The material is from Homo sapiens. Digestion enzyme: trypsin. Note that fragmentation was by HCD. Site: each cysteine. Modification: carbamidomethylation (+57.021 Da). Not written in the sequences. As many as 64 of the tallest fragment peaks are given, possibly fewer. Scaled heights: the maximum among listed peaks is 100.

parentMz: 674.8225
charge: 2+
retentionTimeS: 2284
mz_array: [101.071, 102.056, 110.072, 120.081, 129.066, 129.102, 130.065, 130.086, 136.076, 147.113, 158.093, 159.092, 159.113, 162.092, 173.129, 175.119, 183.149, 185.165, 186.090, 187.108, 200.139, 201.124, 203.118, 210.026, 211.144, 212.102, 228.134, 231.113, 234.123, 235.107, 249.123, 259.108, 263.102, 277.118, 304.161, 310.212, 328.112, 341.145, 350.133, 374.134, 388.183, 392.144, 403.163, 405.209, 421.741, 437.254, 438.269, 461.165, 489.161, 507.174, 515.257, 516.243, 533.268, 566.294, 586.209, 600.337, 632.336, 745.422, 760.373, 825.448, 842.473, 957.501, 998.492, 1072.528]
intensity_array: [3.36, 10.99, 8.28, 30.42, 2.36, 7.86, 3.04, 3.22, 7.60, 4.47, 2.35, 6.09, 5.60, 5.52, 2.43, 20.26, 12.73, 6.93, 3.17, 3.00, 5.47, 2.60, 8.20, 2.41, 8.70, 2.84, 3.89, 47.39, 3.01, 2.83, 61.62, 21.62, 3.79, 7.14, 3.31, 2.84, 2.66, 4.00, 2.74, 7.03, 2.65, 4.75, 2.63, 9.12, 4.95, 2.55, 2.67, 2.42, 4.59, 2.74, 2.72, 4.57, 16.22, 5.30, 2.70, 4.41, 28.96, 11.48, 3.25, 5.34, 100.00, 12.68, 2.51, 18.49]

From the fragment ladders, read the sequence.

The precursor has m/z 674.8225 and charge 2+, which gives a neutral mass of 1347.630 Da.

y ladder (C-terminus first), start = water + proton (19.018):
y1 175.119: +156.101 = R
y2 304.161: +129.042 = E
y3 405.209: +101.048 = T
y4 533.268: +128.059 = Q
y5 632.336: +99.068 = V
y6 745.422: +113.086 = L/I
y7 842.473: +97.051 = P
y8 957.501: +115.028 = D
y9 1072.528: +115.027 = D
The gap from the last y ion to the whole peptide (MH+) is 276.11, which corresponds to possibly E + F (order not shown)

From a start of one proton (1.007), the b ions read from the N-terminal end:
b2 277.118: +276.111 = possibly E + F (order not shown)
b3 392.144: +115.026 = D
b4 507.174: +115.030 = D

From these steps alone: [276.111]DDPLVQTER. Read L as L or I.

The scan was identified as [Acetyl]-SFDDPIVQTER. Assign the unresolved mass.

276.111: [Acetyl]-SF, 276.111 by calculation
Calculated mass 1347.631 Da; observed 1347.630 Da.

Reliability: 0.99
Marked peaks:
- 175.119: y1
- 304.161: y2
- 405.209: y3
- 533.268: y4
- 632.336: y5
- 745.422: y6
- 842.473: y7
- 421.741: y7 2+
- 957.501: y8
- 1072.528: y9
- 277.118: b2
- 392.144: b3
- 507.174: b4
- 158.093: y1-NH3
- 388.183: y3-NH3
- 515.257: y4-H2O
- 516.243: y4-NH3
- 825.448: y7-NH3
- 259.108: b2-H2O
- 374.134: b3-H2O
- 489.161: b4-H2O
- 586.209: b5-H2O
- 102.056: a1
- 249.123: a2
- 183.149: PI-CO internal
- 200.139: VQ-CO internal
- 211.144: PI internal
- 228.134: VQ internal
- 235.107: FD-CO internal
- 263.102: FD internal
- 310.212: PIV internal
- 328.112: DDP internal
- 438.269: PIVQ internal
- 101.071: imm Q
- 120.081: imm F